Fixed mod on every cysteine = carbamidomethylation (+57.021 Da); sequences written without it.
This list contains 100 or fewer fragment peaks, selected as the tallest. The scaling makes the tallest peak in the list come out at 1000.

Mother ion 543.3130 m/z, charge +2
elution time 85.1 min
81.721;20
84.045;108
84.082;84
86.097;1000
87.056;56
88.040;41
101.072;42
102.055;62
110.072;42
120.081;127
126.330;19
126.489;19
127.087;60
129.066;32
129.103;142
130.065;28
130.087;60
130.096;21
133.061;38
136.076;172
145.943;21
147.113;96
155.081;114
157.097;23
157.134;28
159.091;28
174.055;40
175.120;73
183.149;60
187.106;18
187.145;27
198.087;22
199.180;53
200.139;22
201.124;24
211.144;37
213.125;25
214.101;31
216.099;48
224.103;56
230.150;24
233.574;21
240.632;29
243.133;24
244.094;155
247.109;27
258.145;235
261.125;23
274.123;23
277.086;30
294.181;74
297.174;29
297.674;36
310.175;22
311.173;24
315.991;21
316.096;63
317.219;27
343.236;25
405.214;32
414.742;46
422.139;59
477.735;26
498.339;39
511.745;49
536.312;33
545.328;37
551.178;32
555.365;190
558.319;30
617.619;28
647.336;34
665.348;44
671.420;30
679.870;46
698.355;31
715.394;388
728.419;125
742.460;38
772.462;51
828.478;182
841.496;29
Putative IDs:
1) SGIICGPILR (99%)
PTMs: only the fixed ones | Mass error: +4.7 ppm | Bond coverage: 5 of 9 | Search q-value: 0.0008 | Species: Saccharomyces cerevisiae
Marked peaks: immonium L/I = 86.097 | y1 = 175.120 | a3 = 230.150 | b3 = 258.145 | y7^2 = 414.742 | y4 = 498.339 | y5 = 555.365 | y6 = 715.394 | y7 = 828.478

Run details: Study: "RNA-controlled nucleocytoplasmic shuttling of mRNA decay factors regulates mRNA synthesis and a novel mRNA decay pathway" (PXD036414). Organism(s): Saccharomyces cerevisiae. Sample details: treatment: anti-FLAG pull-down (bait Xrn1-FLAG); extract: SDS-PAGE in-gel tryptic digest. Protease used: trypsin. Acquired on Q Exactive with HCD.